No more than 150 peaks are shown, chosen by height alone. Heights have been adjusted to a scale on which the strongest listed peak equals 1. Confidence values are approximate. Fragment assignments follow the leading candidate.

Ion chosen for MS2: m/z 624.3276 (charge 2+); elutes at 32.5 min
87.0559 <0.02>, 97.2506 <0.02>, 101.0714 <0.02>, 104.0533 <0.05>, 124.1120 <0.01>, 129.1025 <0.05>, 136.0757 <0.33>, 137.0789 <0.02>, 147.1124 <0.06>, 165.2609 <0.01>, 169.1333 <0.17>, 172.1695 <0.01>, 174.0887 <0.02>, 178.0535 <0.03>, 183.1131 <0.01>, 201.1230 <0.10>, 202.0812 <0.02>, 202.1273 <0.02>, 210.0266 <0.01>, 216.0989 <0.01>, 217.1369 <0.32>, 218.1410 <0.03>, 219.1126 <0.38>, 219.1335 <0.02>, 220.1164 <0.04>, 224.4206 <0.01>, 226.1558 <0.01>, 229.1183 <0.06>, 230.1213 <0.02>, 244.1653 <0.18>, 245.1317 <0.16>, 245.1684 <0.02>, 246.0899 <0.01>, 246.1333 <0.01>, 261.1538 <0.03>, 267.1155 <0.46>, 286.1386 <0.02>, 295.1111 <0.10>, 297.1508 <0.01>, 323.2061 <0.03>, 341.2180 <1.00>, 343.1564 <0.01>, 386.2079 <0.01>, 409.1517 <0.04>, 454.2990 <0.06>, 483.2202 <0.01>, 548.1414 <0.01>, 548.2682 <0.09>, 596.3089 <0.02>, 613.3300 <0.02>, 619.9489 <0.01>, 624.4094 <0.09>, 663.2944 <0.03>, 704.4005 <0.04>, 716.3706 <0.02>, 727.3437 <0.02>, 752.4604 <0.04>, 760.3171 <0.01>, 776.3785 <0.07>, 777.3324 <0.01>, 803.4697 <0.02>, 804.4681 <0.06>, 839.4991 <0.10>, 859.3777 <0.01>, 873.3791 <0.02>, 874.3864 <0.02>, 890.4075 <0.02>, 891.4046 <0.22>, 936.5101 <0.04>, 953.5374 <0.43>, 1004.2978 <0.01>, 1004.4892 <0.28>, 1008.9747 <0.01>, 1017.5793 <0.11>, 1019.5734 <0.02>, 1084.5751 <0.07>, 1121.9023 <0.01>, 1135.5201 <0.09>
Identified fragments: 341.2180 is y3, 267.1155 is a2, 953.5374 is y9, 136.0757 is immonium Y, 1004.4892 is b9, 244.1653 is y2, 295.1111 is b2, 839.4991 is y8, 1084.5751 is y10, 147.1124 is y1, 454.2990 is y4, 129.1025 is y1-18, 104.0533 is immonium M, 752.4604 is y7, 409.1517 is b3, 936.5101 is y9-17, 323.2061 is y3-18, 890.4075 is b8-17, 202.0812 is NS internal, 245.1684 is y2 13C, 101.0714 is immonium Q, 174.0887 is NS-28 internal, 87.0559 is immonium N, 137.0789 is immonium Y 13C, 226.1558 is y2-18, 216.0989 is SQ internal, 777.3324 is b7-17, 246.0899 is MN internal
Shortlist:
* YMNSQGLLPPK 0.99
Mods: none | Molecular formula: C56H90N14O16S | Error: +2.1 ppm | Bonds covered: 8 of 10 | Observed mass: 1246.641 Da

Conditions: The digestion used trypsin. Data were collected on Q Exactive Plus.